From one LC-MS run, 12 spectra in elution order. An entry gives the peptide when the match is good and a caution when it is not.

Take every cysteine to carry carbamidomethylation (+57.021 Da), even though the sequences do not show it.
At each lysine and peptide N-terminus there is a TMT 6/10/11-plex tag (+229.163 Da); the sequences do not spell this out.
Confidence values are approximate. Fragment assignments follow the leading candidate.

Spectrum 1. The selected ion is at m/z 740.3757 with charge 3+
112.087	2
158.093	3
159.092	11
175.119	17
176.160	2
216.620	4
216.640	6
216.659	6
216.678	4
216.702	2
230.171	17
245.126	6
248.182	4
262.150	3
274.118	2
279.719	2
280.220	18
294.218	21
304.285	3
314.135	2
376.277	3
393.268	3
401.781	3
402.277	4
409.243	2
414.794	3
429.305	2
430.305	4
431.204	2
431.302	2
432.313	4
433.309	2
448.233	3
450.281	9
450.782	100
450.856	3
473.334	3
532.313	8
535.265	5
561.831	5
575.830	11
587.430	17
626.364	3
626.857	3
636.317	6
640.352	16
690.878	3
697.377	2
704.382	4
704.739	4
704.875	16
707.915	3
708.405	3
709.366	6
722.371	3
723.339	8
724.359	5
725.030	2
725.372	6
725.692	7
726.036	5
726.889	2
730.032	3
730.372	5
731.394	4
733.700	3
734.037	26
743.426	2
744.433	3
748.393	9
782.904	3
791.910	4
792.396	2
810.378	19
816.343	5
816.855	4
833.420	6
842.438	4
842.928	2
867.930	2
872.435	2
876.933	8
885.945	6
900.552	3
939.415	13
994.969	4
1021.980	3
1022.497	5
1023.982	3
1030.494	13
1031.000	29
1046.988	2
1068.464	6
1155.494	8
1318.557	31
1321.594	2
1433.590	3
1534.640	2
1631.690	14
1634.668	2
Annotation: immonium R-NH3 112.087, y1-NH3 158.093, immonium W 159.092, y1 175.119, tag ion 230.171, y2-NH3 245.126, y2 262.150, internal SW 274.118, b1++ 294.218, internal PTD 314.135, b3++ 393.268, y3-NH3 431.204, y3 448.233, b4++ 450.782, b5++ 532.313, y4 535.265, b6++ 575.830, b1 587.430, y5 636.317, b7++ 640.352, b8++ 704.875, y6 723.339, p-H2O+++ 734.037, b9++ 748.393, b10-H2O++ 782.904, b10++ 791.910, y7 810.378, y14++ 816.343, b11-H2O++ 833.420, b11++ 842.438, b12-H2O++ 876.933, b12++ 885.945, b4 900.552, y8 939.415, b14++ 1022.497, y9 1068.464, y10 1155.494, y11 1318.557, y12 1433.590, y13 1534.640, y14 1631.690
Proposed peptide: KPTDYSEESSTSWSR isolated at M+1
Conf.: confident
Other candidates: none
Backbone bonds with an ion: 14 of 14; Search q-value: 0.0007

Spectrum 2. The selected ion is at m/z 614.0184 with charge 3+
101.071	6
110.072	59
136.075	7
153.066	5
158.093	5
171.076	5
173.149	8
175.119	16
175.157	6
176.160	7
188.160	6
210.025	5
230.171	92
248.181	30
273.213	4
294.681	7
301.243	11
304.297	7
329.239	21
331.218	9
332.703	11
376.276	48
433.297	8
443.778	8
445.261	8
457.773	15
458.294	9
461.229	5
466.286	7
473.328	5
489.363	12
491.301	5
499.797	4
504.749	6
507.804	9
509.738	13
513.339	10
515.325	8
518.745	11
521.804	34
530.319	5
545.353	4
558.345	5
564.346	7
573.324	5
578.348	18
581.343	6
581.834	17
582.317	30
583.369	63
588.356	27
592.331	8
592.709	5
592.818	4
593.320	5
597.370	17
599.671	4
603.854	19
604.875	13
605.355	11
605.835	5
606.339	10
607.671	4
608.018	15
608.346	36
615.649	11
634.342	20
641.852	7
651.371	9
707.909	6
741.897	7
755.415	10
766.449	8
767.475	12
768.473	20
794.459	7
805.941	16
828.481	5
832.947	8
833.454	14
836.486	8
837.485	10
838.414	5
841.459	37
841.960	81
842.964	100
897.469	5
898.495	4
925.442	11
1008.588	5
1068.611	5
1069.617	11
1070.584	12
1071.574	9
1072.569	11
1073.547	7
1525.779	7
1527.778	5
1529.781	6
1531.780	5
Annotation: tag ion 230.171, b1 331.218, y1 376.276, y2 433.297, b2 445.261, b5++ 515.325, b3 558.345, p-H2O+++ 608.018, p-NH3+++ 608.346, y3-NH3 634.342, y6++ 641.852, y3 651.371, y8++ 755.415, y5 925.442
Proposed peptide: TNIKNCW[Dioxidation]GK
Conf.: tentative
Other candidates: none

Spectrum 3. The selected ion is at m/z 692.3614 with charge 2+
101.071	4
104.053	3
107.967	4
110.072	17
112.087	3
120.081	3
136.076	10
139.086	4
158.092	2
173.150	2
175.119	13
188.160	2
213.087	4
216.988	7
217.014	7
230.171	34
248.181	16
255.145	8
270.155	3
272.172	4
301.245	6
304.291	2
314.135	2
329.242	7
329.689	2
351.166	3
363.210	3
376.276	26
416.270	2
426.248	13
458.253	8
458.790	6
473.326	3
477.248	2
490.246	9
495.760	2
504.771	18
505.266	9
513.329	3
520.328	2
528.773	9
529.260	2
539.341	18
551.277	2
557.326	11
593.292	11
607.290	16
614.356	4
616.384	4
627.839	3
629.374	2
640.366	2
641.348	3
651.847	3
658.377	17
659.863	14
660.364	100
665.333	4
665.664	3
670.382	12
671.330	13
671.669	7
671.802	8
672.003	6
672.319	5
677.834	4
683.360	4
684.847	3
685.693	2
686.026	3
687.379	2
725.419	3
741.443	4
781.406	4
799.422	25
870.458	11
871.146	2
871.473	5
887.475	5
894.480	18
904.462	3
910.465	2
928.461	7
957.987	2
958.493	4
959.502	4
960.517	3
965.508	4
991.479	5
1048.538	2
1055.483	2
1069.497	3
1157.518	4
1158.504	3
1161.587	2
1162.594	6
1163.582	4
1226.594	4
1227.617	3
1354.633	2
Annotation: immonium M 104.053, immonium R-NH3 112.087, immonium Y 136.076, y1-NH3 158.092, y1 175.119, tag ion 230.171, y2-NH3 255.145, y2 272.172, a1 301.245, b1 329.242, b2 416.270, y4-CH4SO 426.248, y4 490.246, b4 616.384, p-CH4SO++ 660.364, p-H2O++ 683.360, b6 894.480, b7 965.508, y9-CH4SO 991.479, y9 1055.483
Proposed peptide: VSSLYDAM[Oxidation]PR
Conf.: leaning
Other candidates: none

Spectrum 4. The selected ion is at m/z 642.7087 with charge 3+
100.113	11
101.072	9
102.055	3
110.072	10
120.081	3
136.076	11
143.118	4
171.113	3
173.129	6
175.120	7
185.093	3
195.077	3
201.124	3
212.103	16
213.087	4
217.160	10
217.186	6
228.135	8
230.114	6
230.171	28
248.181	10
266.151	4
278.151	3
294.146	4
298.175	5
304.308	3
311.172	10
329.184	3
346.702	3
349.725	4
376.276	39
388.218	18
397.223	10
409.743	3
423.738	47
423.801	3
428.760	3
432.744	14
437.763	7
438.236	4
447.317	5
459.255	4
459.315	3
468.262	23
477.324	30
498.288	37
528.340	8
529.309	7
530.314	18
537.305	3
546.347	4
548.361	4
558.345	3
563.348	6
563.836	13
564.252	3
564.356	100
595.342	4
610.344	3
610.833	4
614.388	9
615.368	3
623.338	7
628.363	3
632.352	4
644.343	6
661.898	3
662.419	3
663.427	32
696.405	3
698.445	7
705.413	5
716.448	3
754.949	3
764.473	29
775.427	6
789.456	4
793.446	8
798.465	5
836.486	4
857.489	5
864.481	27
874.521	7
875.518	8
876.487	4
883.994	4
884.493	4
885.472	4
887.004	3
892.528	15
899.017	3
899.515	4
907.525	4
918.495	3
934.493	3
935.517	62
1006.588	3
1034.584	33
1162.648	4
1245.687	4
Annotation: immonium Q 101.072, internal AV-CO 143.118, internal AV 171.113, internal TV-CO 173.129, internal TV 201.124, internal NP 212.103, internal VQ 228.135, internal QT 230.114, tag ion 230.171, internal VQT-H2O 311.172, internal VQT 329.184, y1 376.276, y6-H2O++ 437.763, internal PPTAA 438.236, y2-H2O 459.315, y2 477.324, b3 498.288, internal PPTAAV 537.305, y3-H2O 546.347, y3 564.356, b4 595.342, y4 663.427, y5 764.473, b6-H2O 775.427, b6 793.446, a7 836.486, b7 864.481, y6-H2O 874.521, y6-H2O iso1 875.518, y6 892.528, a8 907.525, b8-NH3 918.495, b8 935.517, a9 1006.588, b9 1034.584, b10 1162.648, b11-H2O 1245.687
Proposed peptide: PGNPPTAAVQTVSTK
Conf.: confident
Other candidates: none
Precursor mass error: +2.9 ppm; Backbone bonds with an ion: 11 of 14; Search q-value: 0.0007

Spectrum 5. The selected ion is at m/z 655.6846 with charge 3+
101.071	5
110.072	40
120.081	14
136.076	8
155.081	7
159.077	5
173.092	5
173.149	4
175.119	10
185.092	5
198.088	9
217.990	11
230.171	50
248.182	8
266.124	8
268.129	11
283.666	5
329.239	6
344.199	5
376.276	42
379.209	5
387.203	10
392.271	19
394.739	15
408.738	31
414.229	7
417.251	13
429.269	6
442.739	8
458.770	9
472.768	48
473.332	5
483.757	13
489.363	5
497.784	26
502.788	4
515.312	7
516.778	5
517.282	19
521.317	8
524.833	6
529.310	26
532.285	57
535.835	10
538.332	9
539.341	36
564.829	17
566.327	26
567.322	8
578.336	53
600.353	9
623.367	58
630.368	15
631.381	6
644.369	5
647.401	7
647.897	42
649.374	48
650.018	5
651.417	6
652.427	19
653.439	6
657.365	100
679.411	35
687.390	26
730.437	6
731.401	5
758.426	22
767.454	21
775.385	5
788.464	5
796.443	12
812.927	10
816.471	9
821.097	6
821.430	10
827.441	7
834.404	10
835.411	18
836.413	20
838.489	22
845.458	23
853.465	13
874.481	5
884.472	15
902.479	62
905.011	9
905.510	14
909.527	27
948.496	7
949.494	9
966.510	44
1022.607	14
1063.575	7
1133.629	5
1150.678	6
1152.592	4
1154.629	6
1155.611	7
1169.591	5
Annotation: nothing assigned
Proposed peptide: no confident match

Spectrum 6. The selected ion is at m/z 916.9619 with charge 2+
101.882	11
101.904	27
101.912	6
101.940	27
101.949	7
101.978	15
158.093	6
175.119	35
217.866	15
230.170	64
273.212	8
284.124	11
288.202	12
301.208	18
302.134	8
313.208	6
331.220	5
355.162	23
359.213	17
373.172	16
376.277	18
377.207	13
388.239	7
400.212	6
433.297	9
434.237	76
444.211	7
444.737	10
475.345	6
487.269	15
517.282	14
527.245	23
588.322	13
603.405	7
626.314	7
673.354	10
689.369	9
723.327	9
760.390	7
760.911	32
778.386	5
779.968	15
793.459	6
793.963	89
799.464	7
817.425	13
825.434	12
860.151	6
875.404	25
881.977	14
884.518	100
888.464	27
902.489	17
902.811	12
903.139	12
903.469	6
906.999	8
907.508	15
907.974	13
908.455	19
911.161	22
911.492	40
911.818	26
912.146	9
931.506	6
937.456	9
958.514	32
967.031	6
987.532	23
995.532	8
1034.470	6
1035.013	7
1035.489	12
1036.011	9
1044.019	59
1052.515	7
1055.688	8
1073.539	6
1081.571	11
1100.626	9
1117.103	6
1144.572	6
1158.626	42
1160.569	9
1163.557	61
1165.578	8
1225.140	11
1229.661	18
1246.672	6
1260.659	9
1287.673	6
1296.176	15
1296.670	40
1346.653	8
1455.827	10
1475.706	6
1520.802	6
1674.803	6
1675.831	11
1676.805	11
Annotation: y1-NH3 158.093, y1 175.119, tag ion 230.170, y2 288.202, a1 331.220, b1 359.213, b2 487.269, b3 673.354, b4 760.390, b5 875.404, p-NH3++ 908.455, y8 958.514, y9 1073.539, y10 1160.569, y11 1346.653
Proposed peptide: EQWSN[Deamidated]CPTIAQIR
Conf.: tentative
Other candidates: EQWSNCPTIAQ[Deamidated]IR [doubtful]
The doubt is over which residue is modified.

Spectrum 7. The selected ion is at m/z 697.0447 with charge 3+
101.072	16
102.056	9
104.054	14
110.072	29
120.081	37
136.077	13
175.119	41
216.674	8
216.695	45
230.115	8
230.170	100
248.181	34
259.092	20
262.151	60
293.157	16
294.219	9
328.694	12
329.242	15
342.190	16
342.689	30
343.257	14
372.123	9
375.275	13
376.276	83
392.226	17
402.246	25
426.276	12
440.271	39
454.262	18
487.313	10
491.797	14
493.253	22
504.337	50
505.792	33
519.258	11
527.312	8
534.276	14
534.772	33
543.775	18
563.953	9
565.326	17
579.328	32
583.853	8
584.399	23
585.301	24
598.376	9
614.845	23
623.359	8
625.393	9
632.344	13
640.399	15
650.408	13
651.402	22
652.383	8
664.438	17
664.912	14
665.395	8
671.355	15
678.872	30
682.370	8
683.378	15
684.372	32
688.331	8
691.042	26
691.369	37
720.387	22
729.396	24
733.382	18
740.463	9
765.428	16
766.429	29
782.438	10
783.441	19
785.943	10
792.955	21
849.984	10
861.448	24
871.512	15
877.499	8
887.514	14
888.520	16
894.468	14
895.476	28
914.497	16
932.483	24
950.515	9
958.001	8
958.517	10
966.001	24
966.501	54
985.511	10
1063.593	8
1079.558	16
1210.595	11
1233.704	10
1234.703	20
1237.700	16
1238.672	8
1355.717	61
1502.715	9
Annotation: immonium Q 101.072, immonium E 102.056, immonium M 104.054, immonium F 120.081, immonium Y 136.077, y1 175.119, tag ion 230.170, y2 262.151, b1++ 294.219, b3++ 440.271, b4++ 505.792, y4 519.258, b5++ 579.328, b6++ 614.845, y5 632.344, b7++ 678.872, p-H2O+++ 691.042, p-NH3+++ 691.369, b8-H2O++ 720.387, b8++ 729.396, y6 733.382, b9++ 785.943, b10++ 849.984, y7 861.448, b11++ 914.497, y8 932.483, b12++ 958.001, y9 1079.558, y10 1210.595, y12 1502.715
Proposed peptide: KYEMFAQTLQQ[Deamidated]SR
Conf.: fairly confident
Other candidates: KYEMFAQTLQ[Deamidated]QSR [doubtful]
The doubt is over which residue is modified.
Precursor mass error: +2.1 ppm; Backbone bonds with an ion: 11 of 12; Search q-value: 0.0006

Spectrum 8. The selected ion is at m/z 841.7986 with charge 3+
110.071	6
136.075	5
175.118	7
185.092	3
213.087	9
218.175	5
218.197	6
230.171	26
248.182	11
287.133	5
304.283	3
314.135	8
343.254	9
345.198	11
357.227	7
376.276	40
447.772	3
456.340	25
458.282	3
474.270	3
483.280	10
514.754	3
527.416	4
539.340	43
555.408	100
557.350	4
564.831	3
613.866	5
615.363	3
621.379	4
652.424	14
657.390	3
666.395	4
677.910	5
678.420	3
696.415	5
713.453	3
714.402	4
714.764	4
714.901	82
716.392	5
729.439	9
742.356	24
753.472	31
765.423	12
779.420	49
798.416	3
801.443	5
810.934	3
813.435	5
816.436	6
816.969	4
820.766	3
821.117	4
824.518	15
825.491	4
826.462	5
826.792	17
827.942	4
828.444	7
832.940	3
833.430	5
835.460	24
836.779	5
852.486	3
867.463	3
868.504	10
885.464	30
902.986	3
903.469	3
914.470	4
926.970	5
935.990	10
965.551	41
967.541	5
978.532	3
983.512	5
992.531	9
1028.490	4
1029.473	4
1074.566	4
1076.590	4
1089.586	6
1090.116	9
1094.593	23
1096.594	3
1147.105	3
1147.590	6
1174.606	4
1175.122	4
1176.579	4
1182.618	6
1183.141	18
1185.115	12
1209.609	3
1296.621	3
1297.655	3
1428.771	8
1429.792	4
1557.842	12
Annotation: immonium Y 136.075, internal PD-CO 185.092, internal PD 213.087, tag ion 230.171, internal PDT 314.135, b1 345.198, b4++ 357.227, y1 376.276, b6-NH3++ 447.772, b2 458.282, y6-H2O++ 474.270, y6++ 483.280, y2 539.340, b3 557.350, b9++ 613.866, y3 652.424, b10++ 657.390, b4-NH3 696.415, b4 713.453, b11++ 714.901, y4 753.472, b12++ 779.420, b13++ 827.942, b13++ iso1 828.444, p-H2O+++ 835.460, y5 868.504, b14++ 885.464, b15-H2O++ 926.970, b15++ 935.990, y6 965.551, y15++ 983.512, b16++ 992.531, y7-H2O 1076.590, y17++ 1089.586, y7 1094.593, y8 1209.609, b11 1428.771, b12 1557.842
Proposed peptide: DLVRPTITTSDEPDTLYK isolated at M+1
Conf.: confident
Other candidates: none
Backbone bonds with an ion: 13 of 17; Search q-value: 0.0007

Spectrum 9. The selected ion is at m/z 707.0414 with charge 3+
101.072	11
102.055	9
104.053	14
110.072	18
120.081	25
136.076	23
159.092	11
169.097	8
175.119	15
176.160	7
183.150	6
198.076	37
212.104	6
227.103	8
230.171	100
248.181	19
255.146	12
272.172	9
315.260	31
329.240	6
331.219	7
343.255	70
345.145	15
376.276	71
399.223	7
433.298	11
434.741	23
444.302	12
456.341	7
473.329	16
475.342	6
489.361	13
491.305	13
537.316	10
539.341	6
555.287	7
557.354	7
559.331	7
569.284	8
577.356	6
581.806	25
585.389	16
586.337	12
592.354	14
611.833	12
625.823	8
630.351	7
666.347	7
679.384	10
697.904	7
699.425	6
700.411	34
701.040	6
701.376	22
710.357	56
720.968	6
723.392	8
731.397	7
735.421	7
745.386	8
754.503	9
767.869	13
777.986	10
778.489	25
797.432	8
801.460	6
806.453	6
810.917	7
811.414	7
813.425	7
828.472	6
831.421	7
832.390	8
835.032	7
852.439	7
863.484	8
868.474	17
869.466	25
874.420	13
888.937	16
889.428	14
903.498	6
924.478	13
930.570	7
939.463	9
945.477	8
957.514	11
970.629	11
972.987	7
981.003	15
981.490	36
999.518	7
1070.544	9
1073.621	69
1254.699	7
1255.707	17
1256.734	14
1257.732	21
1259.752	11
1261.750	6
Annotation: nothing assigned
Proposed peptide: no reliable match

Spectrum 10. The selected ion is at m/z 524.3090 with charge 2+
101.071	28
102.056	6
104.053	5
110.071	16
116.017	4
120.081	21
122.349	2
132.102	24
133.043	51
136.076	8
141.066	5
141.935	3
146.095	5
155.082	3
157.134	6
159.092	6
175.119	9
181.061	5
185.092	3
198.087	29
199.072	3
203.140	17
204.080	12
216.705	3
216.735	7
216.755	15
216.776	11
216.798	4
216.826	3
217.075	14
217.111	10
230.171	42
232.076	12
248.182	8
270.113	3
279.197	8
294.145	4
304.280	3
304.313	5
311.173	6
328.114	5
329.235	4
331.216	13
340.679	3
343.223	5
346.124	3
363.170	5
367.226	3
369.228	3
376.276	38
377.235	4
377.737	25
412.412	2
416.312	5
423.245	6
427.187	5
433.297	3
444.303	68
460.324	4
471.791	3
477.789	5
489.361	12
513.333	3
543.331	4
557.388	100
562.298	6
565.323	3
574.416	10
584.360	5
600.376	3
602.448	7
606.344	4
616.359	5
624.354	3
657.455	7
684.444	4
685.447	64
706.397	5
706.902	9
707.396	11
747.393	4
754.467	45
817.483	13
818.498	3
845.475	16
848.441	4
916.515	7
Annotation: immonium Q 101.071, y1 132.102, immonium C(cam) 133.043, y2 203.140, tag ion 230.171, b1 331.216, y3 363.170, a2 416.312, b2 444.303, b3 557.388, a4 657.455, b4 685.447, a5 817.483, b5 845.475, b6 916.515
Proposed peptide: TILQCAL
Conf.: confident
Other candidates: none
Precursor mass error: +3.6 ppm; Backbone bonds with an ion: 6 of 6; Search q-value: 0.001

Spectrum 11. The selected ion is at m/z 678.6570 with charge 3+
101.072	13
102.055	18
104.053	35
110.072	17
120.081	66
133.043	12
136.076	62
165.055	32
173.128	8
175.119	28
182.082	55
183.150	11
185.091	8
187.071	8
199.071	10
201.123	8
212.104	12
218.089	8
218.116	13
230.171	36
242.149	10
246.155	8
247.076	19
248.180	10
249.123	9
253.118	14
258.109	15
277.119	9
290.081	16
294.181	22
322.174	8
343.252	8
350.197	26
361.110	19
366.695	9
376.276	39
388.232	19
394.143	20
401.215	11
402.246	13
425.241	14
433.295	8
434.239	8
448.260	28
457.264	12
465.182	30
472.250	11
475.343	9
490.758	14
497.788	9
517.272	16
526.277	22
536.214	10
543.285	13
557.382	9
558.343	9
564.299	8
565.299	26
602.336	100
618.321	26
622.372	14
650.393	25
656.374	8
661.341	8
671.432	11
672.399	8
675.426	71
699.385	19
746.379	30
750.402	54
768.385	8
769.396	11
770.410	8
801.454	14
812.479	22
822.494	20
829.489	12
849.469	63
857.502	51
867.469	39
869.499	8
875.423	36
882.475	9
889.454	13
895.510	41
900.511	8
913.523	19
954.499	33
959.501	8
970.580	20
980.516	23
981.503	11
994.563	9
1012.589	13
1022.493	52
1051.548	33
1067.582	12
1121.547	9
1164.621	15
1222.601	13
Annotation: immonium Q 101.072, immonium E 102.055, immonium M 104.053, immonium F 120.081, immonium C(cam) 133.043, immonium Y 136.076, y1 182.082, tag ion 230.171, y2 253.118, b5 750.402, b6 849.469, b7 980.516, b8 1051.548, b9 1164.621
Proposed peptide: FQSSAVMALQEACEAY
Conf.: fairly confident
Other candidates: none
Precursor mass error: +2.7 ppm; Backbone bonds with an ion: 7 of 15; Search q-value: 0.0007

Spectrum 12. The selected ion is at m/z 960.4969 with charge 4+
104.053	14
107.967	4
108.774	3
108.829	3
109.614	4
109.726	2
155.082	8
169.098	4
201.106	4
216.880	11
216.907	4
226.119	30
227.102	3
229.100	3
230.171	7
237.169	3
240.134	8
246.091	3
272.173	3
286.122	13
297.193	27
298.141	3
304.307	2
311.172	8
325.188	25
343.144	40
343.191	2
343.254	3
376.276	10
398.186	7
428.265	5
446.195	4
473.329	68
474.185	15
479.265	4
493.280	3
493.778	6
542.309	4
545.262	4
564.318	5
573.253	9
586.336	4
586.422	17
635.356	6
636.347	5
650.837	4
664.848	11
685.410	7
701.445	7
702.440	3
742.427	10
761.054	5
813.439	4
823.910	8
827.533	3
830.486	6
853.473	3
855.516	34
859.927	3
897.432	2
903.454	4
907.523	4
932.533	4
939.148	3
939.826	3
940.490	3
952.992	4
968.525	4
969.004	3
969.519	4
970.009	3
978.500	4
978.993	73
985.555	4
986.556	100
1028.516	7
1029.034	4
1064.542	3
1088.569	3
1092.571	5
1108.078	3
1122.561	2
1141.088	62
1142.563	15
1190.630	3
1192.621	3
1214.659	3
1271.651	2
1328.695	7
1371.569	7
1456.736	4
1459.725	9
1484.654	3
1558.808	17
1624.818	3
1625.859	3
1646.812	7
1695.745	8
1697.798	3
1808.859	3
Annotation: immonium M 104.053, internal PG 155.082, internal PA 169.098, internal MP-CO 201.106, internal PGA 226.119, internal MP 229.100, tag ion 230.171, y2++ 237.169, internal PAA 240.134, internal MGG 246.091, internal PMG 286.122, internal PAAA 311.172, internal VPGA 325.188, internal PMGG 343.144, b1 343.254, y1 376.276, y2 473.329, internal PMGGM 474.185, internal PAAAPA 479.265, internal PGAVPA 493.280, internal PMGGMV 573.253, b3 586.336, y3 586.422, b4 685.410, y4 701.445, b5 742.427, y13++ 823.910, y5 830.486, b6 855.516, b7-H2O 968.525, b7-NH3 969.519, y17++ 978.993, b7 986.556, y18++ 1028.516, y7 1088.569, y20++ 1092.571, y21++ 1141.088, y8-NH3 1142.563, y22++ 1190.630, b9 1214.659, b10 1271.651, b11 1328.695, b12 1459.725, b13 1558.808, y13 1646.812
Proposed peptide: IQDVGLMPMGGMVPGAVPAAAPAPEAAEEEDLPK with a sodium ion in place of a proton (+21.982 Da); the site is not settled
Conf.: fairly confident
Other candidates: none

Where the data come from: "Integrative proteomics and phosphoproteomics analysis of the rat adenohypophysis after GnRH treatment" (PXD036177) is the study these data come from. The material is from Rattus norvegicus. Sample conditions: material: adenohypophysis; multiplexed conditions: negative control and GnRH (gonadorelin) treated. Protease used: trypsin. Data were collected with HCD fragmentation on Q Exactive HF.